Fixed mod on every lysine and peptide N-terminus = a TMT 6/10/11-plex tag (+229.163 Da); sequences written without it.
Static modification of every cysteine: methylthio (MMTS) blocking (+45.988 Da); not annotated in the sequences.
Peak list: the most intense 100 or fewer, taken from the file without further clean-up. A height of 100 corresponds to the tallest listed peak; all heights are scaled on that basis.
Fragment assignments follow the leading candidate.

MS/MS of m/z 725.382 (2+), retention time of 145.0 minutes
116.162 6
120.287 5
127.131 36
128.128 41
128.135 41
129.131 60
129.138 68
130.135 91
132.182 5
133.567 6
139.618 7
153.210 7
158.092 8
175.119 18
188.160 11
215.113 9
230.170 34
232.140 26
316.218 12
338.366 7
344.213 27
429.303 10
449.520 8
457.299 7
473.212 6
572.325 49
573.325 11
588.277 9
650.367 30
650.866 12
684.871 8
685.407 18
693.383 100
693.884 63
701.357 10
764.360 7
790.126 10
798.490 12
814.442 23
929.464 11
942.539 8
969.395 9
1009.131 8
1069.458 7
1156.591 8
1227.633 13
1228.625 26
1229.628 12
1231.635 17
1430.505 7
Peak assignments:
175.119: y1 +R
232.140: y2 +G
344.213: b1 +N
457.299: b2 +I
572.325: b3 +D
685.407: b4 +L
798.490: b5 +L
942.539: b7 +SG
158.092: y1-NH3
215.113: y2-NH3
588.277: y6-CH4SO
701.357: y7-CH4SO
814.442: y8-CH4SO
929.464: y9-CH4SO
316.218: a1
429.303: a2
693.383: precursor-CH4SO++
230.170: tag ion
127.131: reporter ion
128.128: reporter ion
128.135: reporter ion
129.131: reporter ion
129.138: reporter ion
130.135: reporter ion
573.325: b3 13C
693.884: precursor-CH4SO++ 13C
Matches:
1. NIDLLSGM[Oxidation]EGR [near certain]
Modified residues: oxidation on M8
Monoisotopic mass: 1448.7496 Da
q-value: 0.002
Source protein: Troponin I, cardiac muscle (TNNI3, P02646)
Protein positions: 195-205
Protein's organism: Oryctolagus cuniculus
Residues whose order the peaks leave open: S6-G7, M8-E9

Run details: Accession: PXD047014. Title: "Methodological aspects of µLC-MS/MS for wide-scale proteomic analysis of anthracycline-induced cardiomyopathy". The sample originates from Oryctolagus cuniculus. Sample conditions: strain: New Zealand White; material: left ventricular myocardium; tmt channels: daunorubicin-treated and saline control, 3 animals each. The protease here was trypsin. Acquisition details: instrument Q Exactive, fragmentation HCD.